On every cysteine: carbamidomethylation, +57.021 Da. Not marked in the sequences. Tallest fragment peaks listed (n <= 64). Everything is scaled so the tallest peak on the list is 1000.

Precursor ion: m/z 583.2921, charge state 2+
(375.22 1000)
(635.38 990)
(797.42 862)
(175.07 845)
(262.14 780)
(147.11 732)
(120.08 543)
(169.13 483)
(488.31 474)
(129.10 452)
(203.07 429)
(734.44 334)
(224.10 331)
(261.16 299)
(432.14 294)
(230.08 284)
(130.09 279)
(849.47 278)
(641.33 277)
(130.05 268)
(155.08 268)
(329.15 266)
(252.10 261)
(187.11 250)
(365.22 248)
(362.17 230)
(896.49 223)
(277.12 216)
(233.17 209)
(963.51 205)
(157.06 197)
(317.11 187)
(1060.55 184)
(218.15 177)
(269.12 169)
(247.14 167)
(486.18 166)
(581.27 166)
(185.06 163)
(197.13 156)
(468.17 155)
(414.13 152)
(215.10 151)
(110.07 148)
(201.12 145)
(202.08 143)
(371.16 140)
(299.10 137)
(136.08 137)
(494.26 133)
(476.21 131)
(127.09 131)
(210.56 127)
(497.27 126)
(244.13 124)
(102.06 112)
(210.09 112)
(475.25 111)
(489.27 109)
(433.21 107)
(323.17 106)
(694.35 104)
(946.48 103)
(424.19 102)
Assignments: y1 (147.11); y2 (262.14); y3 (375.22); y4 (488.31); y5 (635.38); y6 (734.44); y7 (849.47); y8 (963.51); b2 (203.07); b3 (317.11); b4 (432.14); y1-H2O (129.10); y1-NH3 (130.09); y2-H2O (244.13); y8-NH3 (946.48); b2-H2O (185.06); b3-H2O (299.10); b4-H2O (414.13); a2 (175.07); DV-CO internal (187.11); SN internal (202.08); DV internal (215.10); ND internal (230.08); FI-CO internal (233.17); VF internal (247.14); FI internal (261.16); NDV internal (329.15); DVF internal (362.17); DVFI internal (475.25); NDVF internal (476.21); FILD internal (489.27); imm. F (120.08)
Peptide call: DSNDVFILDK (99%)
Elemental formula: C51H80N12O19; Mass error: +2.9 ppm; Intensity explained: 62%; Cleavages seen: 8 of 9; Precursor neutral mass: 1164.570 Da; Termini: one end was not made by the enzyme; Order not shown by the fragments: D1-S2

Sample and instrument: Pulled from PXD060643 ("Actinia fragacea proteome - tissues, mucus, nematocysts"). Origin (species): Actinia fragacea. Conditions of this sample: extract: SDT buffer protein extract, trypsin digest. Proteolysis: trypsin. Spectra were acquired by HCD fragmentation; the instrument was Q Exactive HF.